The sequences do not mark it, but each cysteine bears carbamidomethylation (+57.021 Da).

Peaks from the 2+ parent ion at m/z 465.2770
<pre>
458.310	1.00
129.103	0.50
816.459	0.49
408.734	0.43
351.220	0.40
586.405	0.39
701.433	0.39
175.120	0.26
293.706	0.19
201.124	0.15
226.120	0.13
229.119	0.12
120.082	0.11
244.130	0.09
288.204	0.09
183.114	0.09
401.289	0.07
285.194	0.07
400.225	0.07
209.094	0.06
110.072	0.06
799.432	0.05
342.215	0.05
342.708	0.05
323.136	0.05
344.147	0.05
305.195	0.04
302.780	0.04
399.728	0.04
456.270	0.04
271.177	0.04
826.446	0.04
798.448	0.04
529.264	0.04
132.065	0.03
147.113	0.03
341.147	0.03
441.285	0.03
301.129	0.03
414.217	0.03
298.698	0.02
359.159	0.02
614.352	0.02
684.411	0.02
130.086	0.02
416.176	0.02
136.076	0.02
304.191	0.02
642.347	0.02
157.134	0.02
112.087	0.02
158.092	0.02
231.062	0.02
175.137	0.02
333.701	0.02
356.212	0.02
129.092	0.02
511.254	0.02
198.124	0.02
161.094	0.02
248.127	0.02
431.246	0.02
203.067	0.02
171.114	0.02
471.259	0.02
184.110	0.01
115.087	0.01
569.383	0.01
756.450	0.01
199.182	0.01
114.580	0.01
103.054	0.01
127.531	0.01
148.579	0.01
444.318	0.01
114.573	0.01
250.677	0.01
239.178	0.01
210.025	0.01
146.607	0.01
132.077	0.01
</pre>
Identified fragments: y1 175.120, y2 288.204, y3 401.289, y4 458.310, y5 586.405, y5(2+) 293.706, y6 701.433, y6(2+) 351.220, y7 816.459, y7(2+) 408.734, b2 229.119, b3 344.147, b5 529.264, b6 642.347, y1-NH3 158.092, y2-NH3 271.177, y4-NH3 441.285, y5-NH3 569.383, y5-NH3(2+) 285.194, y6-NH3 684.411, y6-H2O(2+) 342.215, y6-NH3(2+) 342.708, y7-H2O 798.448, y7-NH3 799.432, y7-H2O(2+) 399.728, y7-NH3(2+) 400.225, b5-H2O 511.254, a2 201.124, a6 614.352, parent-H2O(2+) 456.270, int(GI) 171.114, int(DD-CO) 203.067, int(DD) 231.062, int(DK) 244.130, int(DDK) 359.159, int(DDKG) 416.176, imm(R-NH3) 112.087
Proposed peptides:
1) IDDKGILR	very strong, 99%
Elemental formula: C40H72N12O13
Mass error: +5.7 ppm
Intensity explained: 74%
Bonds covered: 7 of 7
Measured neutral mass: 928.539 Da
Residues the ladder does not order: none

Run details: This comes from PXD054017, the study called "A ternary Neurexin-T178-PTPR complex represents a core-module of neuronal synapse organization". Organisms in this study: Mus musculus and Rattus norvegicus. Multi-epitope affinity purifications with many antibodies against synaptic proteins, using solubilized mouse brain membranes, were analysed by label-free MS to map trans-synaptic protein networks; IgG and target-knockout APs serve as negative controls. Knockdown of the tetraspanin T178B in cultured neurons tested its role in the Neurexin-T178-PTPR core module. Proteolysis: trypsin. MS2 fragmentation method: HCD.